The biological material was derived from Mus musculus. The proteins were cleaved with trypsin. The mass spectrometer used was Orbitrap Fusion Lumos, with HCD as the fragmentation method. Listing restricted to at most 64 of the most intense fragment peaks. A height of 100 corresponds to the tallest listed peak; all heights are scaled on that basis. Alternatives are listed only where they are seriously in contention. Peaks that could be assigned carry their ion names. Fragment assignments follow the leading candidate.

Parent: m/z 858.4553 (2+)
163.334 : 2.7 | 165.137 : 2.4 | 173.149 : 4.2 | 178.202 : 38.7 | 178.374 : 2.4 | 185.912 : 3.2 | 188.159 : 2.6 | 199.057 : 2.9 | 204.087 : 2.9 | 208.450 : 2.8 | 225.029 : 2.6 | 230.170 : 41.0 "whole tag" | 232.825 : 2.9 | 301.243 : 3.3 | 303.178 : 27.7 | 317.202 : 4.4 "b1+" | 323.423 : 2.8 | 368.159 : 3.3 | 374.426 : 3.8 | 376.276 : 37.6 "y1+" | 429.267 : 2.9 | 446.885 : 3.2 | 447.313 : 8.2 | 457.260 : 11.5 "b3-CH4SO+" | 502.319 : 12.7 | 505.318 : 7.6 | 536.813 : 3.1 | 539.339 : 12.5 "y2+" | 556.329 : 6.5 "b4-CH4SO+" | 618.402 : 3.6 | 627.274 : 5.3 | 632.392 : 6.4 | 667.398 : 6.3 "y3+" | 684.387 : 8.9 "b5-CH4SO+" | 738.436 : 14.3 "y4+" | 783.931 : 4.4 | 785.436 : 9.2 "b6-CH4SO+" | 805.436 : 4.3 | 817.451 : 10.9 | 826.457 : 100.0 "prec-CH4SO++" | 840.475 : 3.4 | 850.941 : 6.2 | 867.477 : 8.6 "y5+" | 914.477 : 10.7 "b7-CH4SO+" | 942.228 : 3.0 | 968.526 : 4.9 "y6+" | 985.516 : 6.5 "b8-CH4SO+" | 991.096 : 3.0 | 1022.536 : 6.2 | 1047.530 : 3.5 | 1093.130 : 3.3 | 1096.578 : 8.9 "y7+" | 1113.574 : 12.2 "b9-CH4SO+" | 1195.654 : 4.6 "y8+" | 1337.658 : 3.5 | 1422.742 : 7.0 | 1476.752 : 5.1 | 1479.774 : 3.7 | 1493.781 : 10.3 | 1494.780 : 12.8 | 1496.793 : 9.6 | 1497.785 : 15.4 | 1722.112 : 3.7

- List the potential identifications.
  * [TMT6plex]-SGM[Oxidation]VQTEAQYK[TMT6plex] (99%)

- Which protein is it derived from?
  Tyrosine-protein phosphatase non-receptor type 6 (Ptpn6, P29351), residues 496 to 506.